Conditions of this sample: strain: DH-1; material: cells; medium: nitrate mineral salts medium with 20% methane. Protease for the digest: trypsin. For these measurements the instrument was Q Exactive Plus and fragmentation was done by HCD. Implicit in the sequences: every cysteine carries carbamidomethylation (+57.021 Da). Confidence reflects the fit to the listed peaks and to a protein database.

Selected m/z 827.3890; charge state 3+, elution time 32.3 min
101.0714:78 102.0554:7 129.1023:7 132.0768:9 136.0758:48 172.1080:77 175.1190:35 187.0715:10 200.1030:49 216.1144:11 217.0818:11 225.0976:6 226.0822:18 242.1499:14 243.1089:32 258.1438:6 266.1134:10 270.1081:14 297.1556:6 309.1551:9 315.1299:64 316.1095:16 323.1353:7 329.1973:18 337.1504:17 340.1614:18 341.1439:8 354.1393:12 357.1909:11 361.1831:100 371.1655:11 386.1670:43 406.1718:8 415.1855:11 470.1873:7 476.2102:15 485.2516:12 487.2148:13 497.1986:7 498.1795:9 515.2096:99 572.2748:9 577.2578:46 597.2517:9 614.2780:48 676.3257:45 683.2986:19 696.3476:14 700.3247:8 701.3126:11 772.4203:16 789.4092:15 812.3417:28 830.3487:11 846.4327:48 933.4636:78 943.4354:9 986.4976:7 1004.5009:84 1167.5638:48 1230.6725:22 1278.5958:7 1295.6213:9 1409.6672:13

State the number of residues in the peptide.
23 amino acid residues.

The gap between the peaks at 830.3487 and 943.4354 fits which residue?
Gap 113.0867: leucine or isoleucine (L/I), residue mass 113.0841.

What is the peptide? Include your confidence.
SAEAEVNEIQNQYASGLVTDGER
Estimated confidence: confident, 99%
Other candidates: none close

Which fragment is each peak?
- 101.0714: Q immonium
- 102.0554: E immonium
- 136.0758: Y immonium
- 175.1190: y1
- 187.0715: internal GE
- 217.0818: internal TD
- 242.1499: internal IQ
- 243.1089: internal QN
- 258.1438: internal SGL
- 270.1081: b3-H2O
- 341.1439: b4-H2O
- 361.1831: y3
- 371.1655: internal QNQ
- 406.1718: internal NQY
- 470.1873: b5-H2O
- 476.2102: y4
- 577.2578: y5
- 676.3257: y6
- 683.2986: b7-H2O
- 701.3126: b7
- 789.4092: y7
- 812.3417: b8-H2O
- 830.3487: b8
- 846.4327: y8
- 933.4636: y9
- 943.4354: b9
- 986.4976: y10-H2O
- 1004.5009: y10
- 1167.5638: y11
- 1278.5958: y12-NH3
- 1295.6213: y12
- 1409.6672: y13

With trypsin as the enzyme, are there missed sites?
Zero missed sites.

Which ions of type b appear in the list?
b7, b8 and b9.

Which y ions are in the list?
y1, y3, y4, y5, y6, y7, y8, y9, y10, y11, y12 and y13.